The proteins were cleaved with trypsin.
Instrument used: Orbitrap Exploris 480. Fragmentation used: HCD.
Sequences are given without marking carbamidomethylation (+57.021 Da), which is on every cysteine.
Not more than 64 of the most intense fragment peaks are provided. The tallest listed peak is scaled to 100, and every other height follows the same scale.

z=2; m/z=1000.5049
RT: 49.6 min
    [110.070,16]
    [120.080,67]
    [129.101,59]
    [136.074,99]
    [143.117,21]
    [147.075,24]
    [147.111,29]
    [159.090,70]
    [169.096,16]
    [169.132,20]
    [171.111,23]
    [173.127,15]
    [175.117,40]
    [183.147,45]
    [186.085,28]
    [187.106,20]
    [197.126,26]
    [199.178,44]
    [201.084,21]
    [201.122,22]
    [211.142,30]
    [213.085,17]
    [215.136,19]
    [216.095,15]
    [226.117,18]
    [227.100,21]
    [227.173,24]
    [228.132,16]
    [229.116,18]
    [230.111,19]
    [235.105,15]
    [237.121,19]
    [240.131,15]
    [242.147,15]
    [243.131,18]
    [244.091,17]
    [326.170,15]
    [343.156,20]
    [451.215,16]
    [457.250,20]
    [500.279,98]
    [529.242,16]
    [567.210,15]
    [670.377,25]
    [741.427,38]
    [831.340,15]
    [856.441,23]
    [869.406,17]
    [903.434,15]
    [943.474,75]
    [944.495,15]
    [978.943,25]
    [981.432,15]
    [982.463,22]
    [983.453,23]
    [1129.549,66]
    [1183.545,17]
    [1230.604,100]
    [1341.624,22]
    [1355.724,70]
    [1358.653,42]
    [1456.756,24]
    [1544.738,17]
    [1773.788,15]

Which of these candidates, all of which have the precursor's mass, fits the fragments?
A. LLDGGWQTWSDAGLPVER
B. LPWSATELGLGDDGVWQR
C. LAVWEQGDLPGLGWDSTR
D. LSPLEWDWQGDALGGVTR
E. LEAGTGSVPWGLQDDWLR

The answer is LLDGGWQTWSDAGLPVER, option A. In terms of matched b and y ions, the counts are 12 for A, 2 for B, 1 for C, 2 for D and 2 for E.

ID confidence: good, 90%
Fragment matches: W immonium (159.090), y1 (175.117), a2 (199.178), b2 (227.173), internal AGL (242.147), internal DAG (244.091), internal PVE (326.170), internal LDGG (343.156), y4 (500.279), y6 (670.377), y7 (741.427), y8 (856.441), y9 (943.474), y10 (1129.549), y11 (1230.604), y12-NH3 (1341.624), y12 (1358.653), y13 (1544.738), y16 (1773.788)